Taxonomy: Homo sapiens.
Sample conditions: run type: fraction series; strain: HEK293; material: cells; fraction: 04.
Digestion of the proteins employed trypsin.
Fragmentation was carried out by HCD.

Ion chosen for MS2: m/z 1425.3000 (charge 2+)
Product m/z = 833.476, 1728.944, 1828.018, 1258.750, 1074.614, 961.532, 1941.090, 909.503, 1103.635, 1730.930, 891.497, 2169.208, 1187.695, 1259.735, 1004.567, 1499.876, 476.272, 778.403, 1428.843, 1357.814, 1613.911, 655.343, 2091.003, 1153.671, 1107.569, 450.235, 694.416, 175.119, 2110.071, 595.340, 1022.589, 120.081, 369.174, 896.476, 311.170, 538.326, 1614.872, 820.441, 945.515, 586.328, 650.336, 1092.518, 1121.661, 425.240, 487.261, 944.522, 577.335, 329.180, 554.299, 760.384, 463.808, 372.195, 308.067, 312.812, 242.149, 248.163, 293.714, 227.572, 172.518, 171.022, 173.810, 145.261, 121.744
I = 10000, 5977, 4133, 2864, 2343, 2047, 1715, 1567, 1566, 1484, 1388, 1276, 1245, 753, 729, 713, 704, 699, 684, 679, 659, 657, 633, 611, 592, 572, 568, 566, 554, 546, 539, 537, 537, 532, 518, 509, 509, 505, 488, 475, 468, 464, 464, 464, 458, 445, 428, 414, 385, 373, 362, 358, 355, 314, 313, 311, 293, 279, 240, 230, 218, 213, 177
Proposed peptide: ALGSVGPVDLLVN(deam)NAAVALLQPFLEVTK
Estimated confidence: medium, 80%
Not ruled out: ALGSVGPVDLLVNN(deam)AAVALLQPFLEVTK [very low, 15%]
Species: Homo sapiens
Labelled peaks under the best match: 248.163 [y_2], 476.272 [y_4], 833.476 [y_7], 961.532 [y_8], 1074.614 [y_9], 1187.695 [y_10], 1258.750 [y_11], 1357.814 [y_12], 1428.843 [y_13], 1499.876 [y_14], 1613.911 [y_15], 1728.944 [y_16], 1828.018 [y_17], 1941.090 [y_18], 2169.208 [y_20], 242.149 [b_3], 329.180 [b_4], 909.503 [b_10], 1022.589 [b_11], 1121.661 [b_12], 944.522 [y_8-NH3], 311.170 [b_4-H2O], 778.403 [b_9-H2O], 891.497 [b_10-H2O], 1004.567 [b_11-H2O], 1103.635 [b_12-H2O], 369.174 [int GPVD], 425.240 [int PVDL], 538.326 [int PVDLL], 120.081 [imm(F)]